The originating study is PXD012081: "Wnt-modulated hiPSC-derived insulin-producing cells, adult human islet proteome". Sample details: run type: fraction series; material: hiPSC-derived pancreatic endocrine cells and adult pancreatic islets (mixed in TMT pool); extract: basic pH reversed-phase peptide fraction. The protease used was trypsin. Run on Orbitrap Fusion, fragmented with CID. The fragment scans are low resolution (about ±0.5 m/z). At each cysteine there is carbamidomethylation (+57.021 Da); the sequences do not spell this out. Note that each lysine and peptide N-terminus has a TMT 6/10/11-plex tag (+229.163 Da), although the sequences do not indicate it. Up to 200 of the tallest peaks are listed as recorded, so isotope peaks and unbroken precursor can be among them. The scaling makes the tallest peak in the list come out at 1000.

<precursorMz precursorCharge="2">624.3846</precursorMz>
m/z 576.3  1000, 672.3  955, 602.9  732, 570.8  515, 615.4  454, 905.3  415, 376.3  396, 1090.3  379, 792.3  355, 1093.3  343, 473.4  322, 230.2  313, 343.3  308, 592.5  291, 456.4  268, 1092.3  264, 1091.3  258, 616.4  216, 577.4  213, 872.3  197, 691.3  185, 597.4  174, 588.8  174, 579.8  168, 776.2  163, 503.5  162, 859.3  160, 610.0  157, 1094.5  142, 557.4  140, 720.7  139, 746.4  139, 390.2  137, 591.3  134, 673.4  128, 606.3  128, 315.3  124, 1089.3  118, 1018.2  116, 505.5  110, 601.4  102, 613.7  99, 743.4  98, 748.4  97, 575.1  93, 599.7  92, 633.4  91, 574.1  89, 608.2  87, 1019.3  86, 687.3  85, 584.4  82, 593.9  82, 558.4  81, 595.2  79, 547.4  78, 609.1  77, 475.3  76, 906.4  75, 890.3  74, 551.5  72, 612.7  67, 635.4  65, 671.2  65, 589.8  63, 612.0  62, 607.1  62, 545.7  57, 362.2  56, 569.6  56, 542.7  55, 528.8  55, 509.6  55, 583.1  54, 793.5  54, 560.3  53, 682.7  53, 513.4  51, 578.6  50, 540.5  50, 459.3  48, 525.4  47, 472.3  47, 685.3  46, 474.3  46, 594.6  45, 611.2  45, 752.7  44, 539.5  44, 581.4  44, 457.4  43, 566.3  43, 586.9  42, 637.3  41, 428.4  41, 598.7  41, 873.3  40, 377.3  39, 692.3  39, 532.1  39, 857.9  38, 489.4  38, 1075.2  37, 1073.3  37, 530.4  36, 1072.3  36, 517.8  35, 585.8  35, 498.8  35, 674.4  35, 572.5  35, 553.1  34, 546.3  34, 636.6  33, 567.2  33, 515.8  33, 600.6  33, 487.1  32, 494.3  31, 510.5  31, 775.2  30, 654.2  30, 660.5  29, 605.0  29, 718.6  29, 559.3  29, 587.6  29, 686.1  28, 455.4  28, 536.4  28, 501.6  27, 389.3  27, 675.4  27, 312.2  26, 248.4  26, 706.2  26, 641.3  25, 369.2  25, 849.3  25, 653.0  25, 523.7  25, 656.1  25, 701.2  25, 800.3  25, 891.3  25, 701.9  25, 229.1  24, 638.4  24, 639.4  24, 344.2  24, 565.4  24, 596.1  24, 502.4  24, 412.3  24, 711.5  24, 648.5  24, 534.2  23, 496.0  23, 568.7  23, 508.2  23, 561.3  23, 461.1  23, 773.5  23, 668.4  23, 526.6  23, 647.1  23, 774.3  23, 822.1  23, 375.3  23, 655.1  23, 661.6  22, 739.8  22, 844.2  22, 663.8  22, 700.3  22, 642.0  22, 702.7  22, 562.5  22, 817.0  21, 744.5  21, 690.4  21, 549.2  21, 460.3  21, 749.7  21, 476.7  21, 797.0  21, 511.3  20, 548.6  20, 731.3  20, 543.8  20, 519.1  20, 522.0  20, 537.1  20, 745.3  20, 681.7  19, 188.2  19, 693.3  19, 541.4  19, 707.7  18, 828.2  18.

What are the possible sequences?
LLTDAEK [confident, 99%]

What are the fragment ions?
a1 315.3, b1 343.3, y1 376.3, y1 iso1 377.3, b2 456.4, b2 iso1 457.4, b3 557.4, y3 576.3, y3 iso1 577.4, parent-H2O++ 615.4, b4 672.3, b4 iso1 673.4, y4 691.3, y4 iso1 692.3, b5 743.4, b5 iso1 744.5, y5 792.3, y5 iso1 793.5, b6 872.3, b6 iso1 873.3, y6 905.3, y6 iso1 906.4

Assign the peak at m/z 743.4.
The ion observed at m/z 743.4 is b5. It represents the first 5 residues (LLTDA), charge 1+.

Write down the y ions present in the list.
y1, y3, y4, y5 and y6.